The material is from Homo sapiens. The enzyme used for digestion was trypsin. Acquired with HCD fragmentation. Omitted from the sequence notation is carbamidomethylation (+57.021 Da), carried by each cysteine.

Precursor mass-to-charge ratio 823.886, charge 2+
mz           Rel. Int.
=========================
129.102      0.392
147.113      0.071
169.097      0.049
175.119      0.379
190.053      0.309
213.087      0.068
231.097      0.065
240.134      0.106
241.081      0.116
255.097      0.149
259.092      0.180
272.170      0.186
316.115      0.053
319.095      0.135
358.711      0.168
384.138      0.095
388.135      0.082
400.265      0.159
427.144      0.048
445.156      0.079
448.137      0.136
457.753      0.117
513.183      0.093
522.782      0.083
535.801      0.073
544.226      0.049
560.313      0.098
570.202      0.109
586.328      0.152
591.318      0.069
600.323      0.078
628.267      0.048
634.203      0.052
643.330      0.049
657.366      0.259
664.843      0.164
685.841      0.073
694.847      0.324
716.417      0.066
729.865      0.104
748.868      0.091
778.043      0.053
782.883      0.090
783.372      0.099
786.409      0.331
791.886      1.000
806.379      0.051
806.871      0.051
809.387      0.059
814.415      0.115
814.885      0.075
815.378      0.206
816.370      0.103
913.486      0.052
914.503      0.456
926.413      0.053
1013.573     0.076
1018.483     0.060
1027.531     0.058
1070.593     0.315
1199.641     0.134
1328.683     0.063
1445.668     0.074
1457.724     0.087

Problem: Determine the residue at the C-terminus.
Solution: Arginine [R].

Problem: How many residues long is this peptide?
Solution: It has 14 residues.

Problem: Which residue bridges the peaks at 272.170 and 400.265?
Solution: Observed 128.095, residue mass 128.095, matched to lysine (K).

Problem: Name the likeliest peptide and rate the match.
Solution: (ac)-M(ox)EEEGVKEAGEKPR
ID confidence: 99%

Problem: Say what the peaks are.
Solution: 175.119 (y1), 272.170 (y2), 400.265 (y3), 586.328 (y5), 657.366 (y6), 786.409 (y7), 914.503 (y8), 457.753 (y8 2+), 1013.573 (y9), 1070.593 (y10), 535.801 (y10 2+), 1199.641 (y11), 600.323 (y11 2+), 1328.683 (y12), 664.843 (y12 2+), 1457.724 (y13), 190.053 (b1), 319.095 (b2), 448.137 (b3), 634.203 (b5), 591.318 (y11-H2O 2+), 255.097 (b2-CH4SO), 384.138 (b3-CH4SO), 513.183 (b4-CH4SO), 570.202 (b5-CH4SO), 926.413 (b8-CH4SO), 791.886 (p-CH4SO 2+), 814.885 (p-H2O 2+), 815.378 (p-NH3 2+), 231.097 (int. EE-CO), 241.081 (int. EE-H2O), 259.092 (int. EE), 316.115 (int. EEG), 388.135 (int. EEE), 445.156 (int. EEEG)